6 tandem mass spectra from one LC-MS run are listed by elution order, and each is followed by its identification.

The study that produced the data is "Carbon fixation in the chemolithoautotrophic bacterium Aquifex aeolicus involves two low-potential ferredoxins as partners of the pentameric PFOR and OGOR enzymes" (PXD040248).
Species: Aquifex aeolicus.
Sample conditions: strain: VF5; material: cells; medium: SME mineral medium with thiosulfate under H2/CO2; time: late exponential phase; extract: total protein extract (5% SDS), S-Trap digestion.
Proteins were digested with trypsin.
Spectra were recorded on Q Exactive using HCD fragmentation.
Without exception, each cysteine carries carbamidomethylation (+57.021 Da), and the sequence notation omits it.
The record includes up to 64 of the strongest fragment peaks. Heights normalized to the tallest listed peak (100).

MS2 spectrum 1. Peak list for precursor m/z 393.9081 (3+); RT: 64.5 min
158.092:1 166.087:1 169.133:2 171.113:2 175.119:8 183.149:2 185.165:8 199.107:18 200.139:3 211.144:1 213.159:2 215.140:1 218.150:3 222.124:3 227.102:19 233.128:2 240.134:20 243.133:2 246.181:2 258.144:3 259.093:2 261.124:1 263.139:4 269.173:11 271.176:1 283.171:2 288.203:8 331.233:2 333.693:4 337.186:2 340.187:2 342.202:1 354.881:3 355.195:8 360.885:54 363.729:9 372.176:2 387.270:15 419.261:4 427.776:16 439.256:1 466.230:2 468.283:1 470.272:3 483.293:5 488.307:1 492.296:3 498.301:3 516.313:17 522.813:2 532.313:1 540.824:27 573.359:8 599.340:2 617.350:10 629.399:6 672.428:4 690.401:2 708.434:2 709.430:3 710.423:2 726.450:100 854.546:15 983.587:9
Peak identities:
y1: 175.119
y2: 288.203
y3: 387.270
y4: 516.313
y5: 629.399
y6: 726.450
y6^2: 363.729
y7: 854.546
y7^2: 427.776
y8: 983.587
y8^2: 492.296
y9^2: 540.824
y9^3: 360.885
y1-17: 158.092
y2-17: 271.176
y4-18: 498.301
y6-18: 708.434
y6-17: 709.430
y7-17^2: 419.261
y8-18^2: 483.293
y9-17^2: 532.313
a2: 169.133
int. PL-28: 183.149
int. PE-28: 199.107
int. PL: 211.144
int. LE-28: 215.140
int. PE: 227.102
int. EK-18: 240.134
int. LE: 243.133
int. EK: 258.144
int. PEK-18: 337.186
int. PLE: 340.187
int. PEK: 355.195
int. PLEV: 439.256
int. EKPL: 468.283
What it could be:
1. VPEKPLEVLR (confidence 0.99)
Calculated monoisotopic mass: 1178.7023 Da; Mass error: +0.1 ppm; Explained intensity: 80%
Looks chimeric with: LVELIAK (2+), giving b2 213.159, y2 218.150, y3 331.233, b3 342.202, y5 573.359, y6 672.428

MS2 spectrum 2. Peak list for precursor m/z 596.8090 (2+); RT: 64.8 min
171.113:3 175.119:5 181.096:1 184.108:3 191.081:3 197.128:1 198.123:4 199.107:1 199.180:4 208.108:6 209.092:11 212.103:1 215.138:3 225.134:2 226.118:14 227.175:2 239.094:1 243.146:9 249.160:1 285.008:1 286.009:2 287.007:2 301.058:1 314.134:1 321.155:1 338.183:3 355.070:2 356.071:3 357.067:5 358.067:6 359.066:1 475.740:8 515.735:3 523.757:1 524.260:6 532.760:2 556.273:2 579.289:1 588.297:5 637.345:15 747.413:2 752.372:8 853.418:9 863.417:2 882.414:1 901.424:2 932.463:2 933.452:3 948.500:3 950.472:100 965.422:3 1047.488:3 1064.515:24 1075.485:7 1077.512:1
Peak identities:
y1: 175.119
y2: 338.183
y3: 524.260
y4: 637.345
y5: 752.372
y6: 853.418
y7: 950.472
y7^2: 475.740
y8: 1064.515
y8^2: 532.760
b2: 243.146
b5: 556.273
y2-17: 321.155
y7-18: 932.463
y7-17: 933.452
y8-17: 1047.488
y8-18^2: 523.757
b2-18: 225.134
b2-17: 226.118
p-17^2: 588.297
int. PT-28: 171.113
int. PT-18: 181.096
int. NP-28: 184.108
int. PT: 199.107
int. NP: 212.103
int. PTD: 314.134
What it could be:
1. KNPTDIWYR (confidence 0.99)
Calculated monoisotopic mass: 1191.6037 Da; Mass error: -0.2 ppm; Explained intensity: 73%

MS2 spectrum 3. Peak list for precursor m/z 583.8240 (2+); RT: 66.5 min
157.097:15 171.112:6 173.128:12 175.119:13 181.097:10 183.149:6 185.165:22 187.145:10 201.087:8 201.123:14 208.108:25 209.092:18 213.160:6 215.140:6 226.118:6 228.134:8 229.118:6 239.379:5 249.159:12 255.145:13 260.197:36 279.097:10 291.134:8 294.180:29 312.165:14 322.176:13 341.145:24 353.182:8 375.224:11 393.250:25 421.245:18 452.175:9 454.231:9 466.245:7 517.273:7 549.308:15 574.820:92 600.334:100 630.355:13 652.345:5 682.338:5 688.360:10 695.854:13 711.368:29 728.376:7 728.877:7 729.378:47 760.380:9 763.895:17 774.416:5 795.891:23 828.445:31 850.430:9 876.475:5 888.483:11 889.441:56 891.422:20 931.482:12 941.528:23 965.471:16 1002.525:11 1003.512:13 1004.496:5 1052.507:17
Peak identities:
y2: 260.197
y3: 375.224
y5: 600.334
y6: 729.378
y7: 828.445
y8: 941.528
b2: 226.118
y6-18: 711.368
b2-18: 208.108
b2-17: 209.092
b3-17: 322.176
b4-17: 421.245
b5-18: 549.308
b7-18: 774.416
b8-18: 889.441
b9-18: 1002.525
b9-17: 1003.512
p-18^2: 574.820
int. IV-28: 185.165
int. VE-28: 201.123
int. IV: 213.160
int. VE: 229.118
int. PQD: 341.145
int. VEPQ: 454.231
What it could be:
1. QPIVEPQDLK (confidence 0.99)
Calculated monoisotopic mass: 1165.6343 Da; Mass error: -0.7 ppm; Explained intensity: 59%

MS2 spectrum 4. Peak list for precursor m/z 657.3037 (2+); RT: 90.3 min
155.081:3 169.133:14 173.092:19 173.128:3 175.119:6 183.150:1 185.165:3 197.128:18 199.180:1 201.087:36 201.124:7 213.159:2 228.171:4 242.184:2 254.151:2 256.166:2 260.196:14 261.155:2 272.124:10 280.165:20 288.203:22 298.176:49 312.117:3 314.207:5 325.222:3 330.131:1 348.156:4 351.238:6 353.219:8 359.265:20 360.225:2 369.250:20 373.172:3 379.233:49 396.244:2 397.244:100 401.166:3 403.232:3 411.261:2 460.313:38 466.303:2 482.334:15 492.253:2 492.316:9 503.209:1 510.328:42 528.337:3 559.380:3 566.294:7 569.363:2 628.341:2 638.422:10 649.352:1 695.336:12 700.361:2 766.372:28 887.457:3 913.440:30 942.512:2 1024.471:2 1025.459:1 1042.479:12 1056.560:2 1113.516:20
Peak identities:
y1: 175.119
y2: 288.203
y3: 403.232
y4: 566.294
y5: 695.336
y6: 766.372
y7: 913.440
y8: 1042.479
y9: 1113.516
b2: 201.087
b3: 272.124
b4: 401.166
y8-18: 1024.471
y8-17: 1025.459
a2: 173.092
a4: 373.172
int. EAE-18: 312.117
int. EAE: 330.131
int. AEF: 348.156
What it could be:
1. AEAEFAEYDLR (confidence 0.99)
Calculated monoisotopic mass: 1312.5935 Da; Mass error: -0.5 ppm; Explained intensity: 31%

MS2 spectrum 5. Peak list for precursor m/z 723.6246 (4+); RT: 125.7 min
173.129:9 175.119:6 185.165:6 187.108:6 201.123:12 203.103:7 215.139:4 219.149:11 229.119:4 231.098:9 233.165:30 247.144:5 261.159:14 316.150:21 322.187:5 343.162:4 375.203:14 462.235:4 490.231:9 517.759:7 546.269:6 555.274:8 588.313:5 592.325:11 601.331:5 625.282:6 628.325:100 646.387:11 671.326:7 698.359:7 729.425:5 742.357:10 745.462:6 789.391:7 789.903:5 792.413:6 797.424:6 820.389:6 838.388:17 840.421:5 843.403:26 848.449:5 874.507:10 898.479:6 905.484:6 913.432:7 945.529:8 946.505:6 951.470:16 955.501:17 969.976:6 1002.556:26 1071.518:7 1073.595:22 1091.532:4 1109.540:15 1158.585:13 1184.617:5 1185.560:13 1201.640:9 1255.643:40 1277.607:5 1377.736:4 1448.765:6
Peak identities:
y7: 698.359
y8: 797.424
y9: 898.479
y11: 1158.585
y12: 1255.643
y12^2: 628.325
b6: 625.282
b9: 838.388
b10: 951.470
b12: 1109.540
b12^2: 555.274
y2-17: 201.123
b11-18^2: 517.759
b12-18: 1091.532
b12-18^2: 546.269
int. SLD: 316.150
What it could be:
1. VGEHAMVGGLTGVSLDIPPYTVASGQHAK (confidence 0.90)
Calculated monoisotopic mass: 2890.4647 Da; Mass error: +1.6 ppm; Explained intensity: 40%
Looks chimeric with: FLNDITAYTTMR (2+), giving y1 175.119, b2 261.159, b3 375.203, b4 490.231, y6 742.357, y7 843.403, y9 1071.518, y10 1185.560

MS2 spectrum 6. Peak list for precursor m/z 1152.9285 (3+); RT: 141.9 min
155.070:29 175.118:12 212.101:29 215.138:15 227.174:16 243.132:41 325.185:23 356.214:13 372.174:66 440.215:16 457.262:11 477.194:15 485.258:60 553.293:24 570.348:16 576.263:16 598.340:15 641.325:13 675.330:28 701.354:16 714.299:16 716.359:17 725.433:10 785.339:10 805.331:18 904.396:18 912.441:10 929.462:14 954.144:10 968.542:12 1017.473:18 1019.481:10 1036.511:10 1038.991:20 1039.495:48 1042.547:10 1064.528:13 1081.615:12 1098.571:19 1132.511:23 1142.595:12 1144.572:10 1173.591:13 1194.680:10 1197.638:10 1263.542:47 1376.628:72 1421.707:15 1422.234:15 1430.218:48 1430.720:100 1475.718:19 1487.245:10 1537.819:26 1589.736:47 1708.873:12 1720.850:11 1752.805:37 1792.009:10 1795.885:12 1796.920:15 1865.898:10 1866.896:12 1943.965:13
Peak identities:
y10: 1098.571
y11: 1197.638
y15: 1537.819
y17: 1708.873
y20^2: 1036.511
y22^2: 1142.595
y27^2: 1430.218
b2: 243.132
b3: 372.174
b4: 485.258
b5: 598.340
b10: 1173.591
y27-17^2: 1421.707
b28-17^2: 1475.718
a2: 215.138
a4: 457.262
a5: 570.348
int. ELL: 356.214
int. PYTD: 477.194
int. PYTDV: 576.263
int. PYTDVV: 675.330
y27^2 13C: 1430.720
What it could be:
1. LEELLPYTDVVIEFSGNPTAAVGHAELTTLEK (confidence 0.90)
Calculated monoisotopic mass: 3455.7712 Da; Mass error: -2.2 ppm; Explained intensity: 42%